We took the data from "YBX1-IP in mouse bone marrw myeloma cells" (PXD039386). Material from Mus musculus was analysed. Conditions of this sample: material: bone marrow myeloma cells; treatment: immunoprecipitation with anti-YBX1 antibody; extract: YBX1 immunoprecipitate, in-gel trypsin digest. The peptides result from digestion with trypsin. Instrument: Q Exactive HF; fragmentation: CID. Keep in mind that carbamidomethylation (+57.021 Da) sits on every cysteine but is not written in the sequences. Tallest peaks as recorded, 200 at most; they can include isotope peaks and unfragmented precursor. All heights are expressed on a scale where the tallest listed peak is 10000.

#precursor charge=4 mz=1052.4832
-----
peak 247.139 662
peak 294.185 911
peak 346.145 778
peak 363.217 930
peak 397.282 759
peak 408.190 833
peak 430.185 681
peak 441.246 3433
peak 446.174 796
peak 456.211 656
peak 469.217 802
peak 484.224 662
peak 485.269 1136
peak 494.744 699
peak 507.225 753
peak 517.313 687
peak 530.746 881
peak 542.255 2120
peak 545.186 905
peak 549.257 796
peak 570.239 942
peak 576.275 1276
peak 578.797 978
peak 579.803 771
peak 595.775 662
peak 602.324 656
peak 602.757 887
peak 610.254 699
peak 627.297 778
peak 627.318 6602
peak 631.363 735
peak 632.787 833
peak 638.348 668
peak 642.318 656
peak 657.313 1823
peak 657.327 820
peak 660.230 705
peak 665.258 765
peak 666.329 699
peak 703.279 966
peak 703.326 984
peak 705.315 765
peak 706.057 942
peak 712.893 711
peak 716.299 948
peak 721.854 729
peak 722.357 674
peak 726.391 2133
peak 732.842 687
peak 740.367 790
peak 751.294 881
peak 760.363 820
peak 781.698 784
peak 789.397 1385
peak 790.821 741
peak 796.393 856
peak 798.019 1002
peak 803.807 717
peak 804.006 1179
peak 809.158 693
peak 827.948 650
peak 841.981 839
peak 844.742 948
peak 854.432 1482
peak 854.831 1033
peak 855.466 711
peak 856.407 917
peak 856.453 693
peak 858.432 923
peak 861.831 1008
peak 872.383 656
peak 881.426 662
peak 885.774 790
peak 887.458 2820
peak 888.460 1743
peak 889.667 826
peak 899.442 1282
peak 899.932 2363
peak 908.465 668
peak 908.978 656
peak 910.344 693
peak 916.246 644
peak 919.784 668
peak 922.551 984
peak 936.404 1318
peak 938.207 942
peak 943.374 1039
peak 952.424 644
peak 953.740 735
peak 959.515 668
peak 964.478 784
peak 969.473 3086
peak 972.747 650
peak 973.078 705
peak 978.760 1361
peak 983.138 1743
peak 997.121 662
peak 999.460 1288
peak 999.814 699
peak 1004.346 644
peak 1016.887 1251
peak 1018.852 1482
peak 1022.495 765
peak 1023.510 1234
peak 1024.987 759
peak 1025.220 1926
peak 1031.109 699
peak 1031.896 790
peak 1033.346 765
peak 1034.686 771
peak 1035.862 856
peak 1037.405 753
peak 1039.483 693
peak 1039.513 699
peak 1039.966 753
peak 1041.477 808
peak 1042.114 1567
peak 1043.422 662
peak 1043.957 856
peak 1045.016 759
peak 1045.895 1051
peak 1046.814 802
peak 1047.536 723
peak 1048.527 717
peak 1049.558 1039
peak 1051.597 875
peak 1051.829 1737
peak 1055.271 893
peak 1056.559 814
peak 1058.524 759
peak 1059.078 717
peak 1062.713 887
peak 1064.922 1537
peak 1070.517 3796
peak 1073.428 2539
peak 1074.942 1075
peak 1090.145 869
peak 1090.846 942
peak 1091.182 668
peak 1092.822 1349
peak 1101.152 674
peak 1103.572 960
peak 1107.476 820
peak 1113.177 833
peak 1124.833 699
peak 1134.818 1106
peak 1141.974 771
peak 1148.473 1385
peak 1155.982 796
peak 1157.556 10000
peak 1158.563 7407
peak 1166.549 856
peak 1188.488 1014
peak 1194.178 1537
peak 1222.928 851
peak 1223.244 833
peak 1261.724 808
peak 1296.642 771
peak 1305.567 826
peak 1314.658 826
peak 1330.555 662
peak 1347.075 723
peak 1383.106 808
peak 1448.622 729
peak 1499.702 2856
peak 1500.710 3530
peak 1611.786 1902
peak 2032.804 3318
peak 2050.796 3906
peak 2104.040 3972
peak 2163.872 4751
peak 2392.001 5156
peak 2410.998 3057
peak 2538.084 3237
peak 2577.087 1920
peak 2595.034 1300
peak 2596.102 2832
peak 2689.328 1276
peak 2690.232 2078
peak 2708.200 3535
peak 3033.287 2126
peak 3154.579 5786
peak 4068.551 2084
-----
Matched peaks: 294.185 is y2 +FK | 441.246 is y3 +F | 627.318 is y5 +GE | 726.391 is y6 +V | 854.432 is y7 +Q | 969.473 is y8 +D | 1070.517 is y9 +T | 1157.556 is y10 +S | 657.327 is y12^2+ +GV | 721.854 is y13^2+ +E | 1499.702 is y14 +G | 899.442 is y17^2+ +QGL | 1022.495 is y19^2+ +FV | 872.383 is b8 | 703.279 is b13^2+ | 803.807 is b15^2+ +NS | 2050.796 is b19 | 2163.872 is b20 +I | 1155.982 is b21^2+ +F | 2538.084 is b23 +VQ | 2708.200 is b25 +GL | 1383.106 is b26^2+ +G | 1296.642 is y12-NH3 | 751.294 is b14-H2O^2+ | 2032.804 is b19-H2O | 1016.887 is b19-H2O^2+ | 1073.428 is b20-H2O^2+ | 2392.001 is b22-H2O | 2577.087 is b24-H2O | 3033.287 is b29-NH3 | 722.357 is y13^2+ isotope | 1158.563 is y10 isotope | 1500.710 is y14 isotope
Proposed peptides:
  DYGPRPDADSESDNSDNNTIFVQGLGEGVSTDQVGEFFK (0.90)
Mods: none
Elemental formula: C179H264N48O70
Theoretical neutral mass: 4205.8574 Da
Error: +11.0 ppm
Intensity explained: 36%
Cleavages seen: 19 of 38
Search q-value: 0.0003
Source protein: TAF15 RNA polymerase II, TATA box binding protein (TBP)-associated factor (Taf15, Q8BQ46)
Position in protein: 215-253
Residues whose order the peaks leave open: D1-A8, D9-D13, N14-S15, D16-T19, G24-L25, G28-V29, G35-E36, F38-K39